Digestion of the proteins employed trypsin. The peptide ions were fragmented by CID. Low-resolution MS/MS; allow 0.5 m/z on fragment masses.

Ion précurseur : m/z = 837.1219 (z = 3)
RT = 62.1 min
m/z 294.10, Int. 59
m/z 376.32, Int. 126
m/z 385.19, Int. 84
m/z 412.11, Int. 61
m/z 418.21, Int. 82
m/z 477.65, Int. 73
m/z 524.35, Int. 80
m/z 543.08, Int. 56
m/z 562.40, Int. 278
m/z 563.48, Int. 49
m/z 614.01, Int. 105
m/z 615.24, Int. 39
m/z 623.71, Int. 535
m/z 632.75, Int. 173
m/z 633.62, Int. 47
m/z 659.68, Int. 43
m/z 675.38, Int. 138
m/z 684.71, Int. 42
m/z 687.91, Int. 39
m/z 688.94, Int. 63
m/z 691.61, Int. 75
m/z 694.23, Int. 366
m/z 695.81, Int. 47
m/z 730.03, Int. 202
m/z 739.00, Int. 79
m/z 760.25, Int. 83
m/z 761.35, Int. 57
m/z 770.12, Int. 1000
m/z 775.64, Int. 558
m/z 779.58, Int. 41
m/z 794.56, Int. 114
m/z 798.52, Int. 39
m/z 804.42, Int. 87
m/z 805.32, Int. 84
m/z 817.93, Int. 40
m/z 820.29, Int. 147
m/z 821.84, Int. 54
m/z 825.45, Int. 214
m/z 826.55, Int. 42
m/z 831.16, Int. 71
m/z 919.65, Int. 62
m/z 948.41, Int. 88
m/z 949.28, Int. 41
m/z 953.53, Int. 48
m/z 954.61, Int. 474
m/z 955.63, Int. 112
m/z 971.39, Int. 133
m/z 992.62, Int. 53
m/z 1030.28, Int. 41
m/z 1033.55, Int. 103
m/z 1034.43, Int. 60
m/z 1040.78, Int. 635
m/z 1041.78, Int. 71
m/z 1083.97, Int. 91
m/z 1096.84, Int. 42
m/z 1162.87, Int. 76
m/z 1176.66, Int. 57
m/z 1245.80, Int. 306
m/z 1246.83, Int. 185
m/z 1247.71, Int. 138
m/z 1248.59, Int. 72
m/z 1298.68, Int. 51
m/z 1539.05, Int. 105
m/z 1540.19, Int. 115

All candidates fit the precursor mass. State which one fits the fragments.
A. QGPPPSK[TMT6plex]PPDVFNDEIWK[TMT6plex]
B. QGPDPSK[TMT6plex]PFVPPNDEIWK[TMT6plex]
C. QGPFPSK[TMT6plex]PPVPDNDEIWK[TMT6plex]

Best fit: C

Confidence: 99%
Marked peaks: 376.32 (y1) | 562.40 (y2) | 675.38 (y3) | 804.42 (y4) | 919.65 (y5) | 1033.55 (y6) | 1245.80 (y8) | 1539.05 (y11) | 770.12 (y11^2) | 948.41 (y12^2) | 1040.78 (y14^2) | 694.23 (y14^3) | 1162.87 (y16^2) | 775.64 (y16^3) | 794.56 (y17^3) | 971.39 (b7) | 739.00 (b12^2) | 953.53 (b7-H2O) | 954.61 (b7-NH3) | 730.03 (b12-H2O^2) | 623.71 (y8^2 or b10-H2O^2) | 632.75 (b10^2 or y12^3) | 563.48 (y2 iso1) | 955.63 (b7-NH3 iso1) | 1034.43 (y6 iso1) | 1246.83 (y8 iso1) | 1540.19 (y11 iso1)